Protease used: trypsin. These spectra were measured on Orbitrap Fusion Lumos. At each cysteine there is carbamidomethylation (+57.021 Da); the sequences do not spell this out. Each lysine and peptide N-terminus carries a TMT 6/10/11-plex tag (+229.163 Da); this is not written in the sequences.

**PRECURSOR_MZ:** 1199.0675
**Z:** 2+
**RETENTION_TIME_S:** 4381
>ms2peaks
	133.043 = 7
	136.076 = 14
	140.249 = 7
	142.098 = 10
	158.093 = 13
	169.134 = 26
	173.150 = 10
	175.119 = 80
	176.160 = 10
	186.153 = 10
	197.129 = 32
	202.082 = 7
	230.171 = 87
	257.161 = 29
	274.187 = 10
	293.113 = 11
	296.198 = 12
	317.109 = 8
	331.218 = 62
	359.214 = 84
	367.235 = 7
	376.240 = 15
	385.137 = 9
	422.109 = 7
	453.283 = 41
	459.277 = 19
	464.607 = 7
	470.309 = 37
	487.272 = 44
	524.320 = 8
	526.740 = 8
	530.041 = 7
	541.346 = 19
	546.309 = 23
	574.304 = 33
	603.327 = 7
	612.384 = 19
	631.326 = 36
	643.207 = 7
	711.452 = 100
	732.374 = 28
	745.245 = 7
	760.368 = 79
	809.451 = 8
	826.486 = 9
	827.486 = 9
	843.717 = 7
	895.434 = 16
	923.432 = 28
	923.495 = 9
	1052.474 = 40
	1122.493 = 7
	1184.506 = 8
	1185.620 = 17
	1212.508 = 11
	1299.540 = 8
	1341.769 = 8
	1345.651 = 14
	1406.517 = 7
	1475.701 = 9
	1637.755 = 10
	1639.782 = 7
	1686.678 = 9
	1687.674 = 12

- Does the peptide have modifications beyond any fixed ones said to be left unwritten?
  Nope.

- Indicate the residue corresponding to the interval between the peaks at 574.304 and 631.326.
  Difference 57.022, in line with glycine (G) (residue mass 57.021).

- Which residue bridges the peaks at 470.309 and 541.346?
  The spacing comes out at 71.037. That corresponds to alanine (A), residue mass 71.037.

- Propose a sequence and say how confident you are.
  EQSGEYECSASNDVAAPVVR
Confidence: firm
Alternative assignments: n/a

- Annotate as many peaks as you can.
  133.043: imm(C(cam)) | 136.076: imm(Y) | 158.093: y1-NH3 | 169.134: internal PV-CO | 175.119: y1 | 197.129: internal PV | 202.082: internal SN | 230.171: cleaved tag | 257.161: y2-NH3 | 274.187: y2 | 293.113: internal EY | 296.198: internal PVV | 317.109: internal SND | 331.218: a1 | 359.214: b1 | 367.235: internal APVV | 453.283: y4-NH3 | 459.277: a2 | 470.309: y4 | 487.272: b2 | 524.320: y5-NH3 | 541.346: y5 | 546.309: a3 | 574.304: b3 | 603.327: a4 | 612.384: y6 | 631.326: b4 | 711.452: y7 | 732.374: a5 | 760.368: b5 | 809.451: y8-NH3 | 826.486: y8 | 895.434: a6 | 923.432: b6 | 923.495: y9-NH3 | 1052.474: b7 | 1184.506: a8 | 1185.620: y12 | 1212.508: b8 | 1299.540: b9 | 1345.651: y13 | 1637.755: y15 | 1686.678: b13 | 1687.674: b13 iso1